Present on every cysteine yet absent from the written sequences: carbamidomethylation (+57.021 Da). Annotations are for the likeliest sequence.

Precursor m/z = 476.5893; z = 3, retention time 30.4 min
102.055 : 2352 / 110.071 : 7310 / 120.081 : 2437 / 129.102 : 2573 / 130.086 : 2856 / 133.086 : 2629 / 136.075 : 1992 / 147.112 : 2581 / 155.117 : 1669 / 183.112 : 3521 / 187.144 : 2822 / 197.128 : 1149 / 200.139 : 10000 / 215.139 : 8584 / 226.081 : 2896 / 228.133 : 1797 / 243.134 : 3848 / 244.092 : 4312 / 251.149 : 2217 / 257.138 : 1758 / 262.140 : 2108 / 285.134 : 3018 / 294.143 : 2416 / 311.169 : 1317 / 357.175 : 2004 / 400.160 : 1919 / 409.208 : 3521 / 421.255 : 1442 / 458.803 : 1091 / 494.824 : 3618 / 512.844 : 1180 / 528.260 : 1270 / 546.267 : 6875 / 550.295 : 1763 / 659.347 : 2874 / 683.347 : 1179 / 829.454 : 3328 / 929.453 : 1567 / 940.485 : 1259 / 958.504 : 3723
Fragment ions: {"imm E": 102.055, "imm H": 110.071, "imm F": 120.081, "y1-H2O": 129.102, "y1-NH3": 130.086, "y1": 147.112, "int NI-CO": 200.139, "a2": 215.139, "int EN-H2O": 226.081, "int NI": 228.133, "b2": 243.134, "int EN": 244.092, "int IH": 251.149, "int HF-CO": 257.138, "y2": 262.140, "int HF": 285.134, "b3": 357.175, "int HFD": 400.160, "y3": 409.208, "int GIIH": 421.255, "y4-H2O": 528.260, "y4": 546.267, "y5": 659.347, "y7": 829.454, "y8-H2O": 940.485, "y8": 958.504}
Proposed peptides:
- IENIEGIIHFDK | firm, 99%
PTMs: none
Chemical formula: C65H102N16O20
Monoisotopic mass: 1426.7456 Da
Explained intensity: 76%
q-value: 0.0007
Taxon: Plasmodium falciparum

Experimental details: The sample was taken from Plasmodium falciparum 3D7. Sample details: material: asexual blood-stage parasites (saponin-isolated); genotype: PfCullin-2-cDDHA knock-in (HA-tagged); treatment: bait PfCullin-2-HA; extract: anti-HA immunoprecipitate. The proteins were cleaved with trypsin. MS/MS on Q Exactive HF, fragmentation by HCD.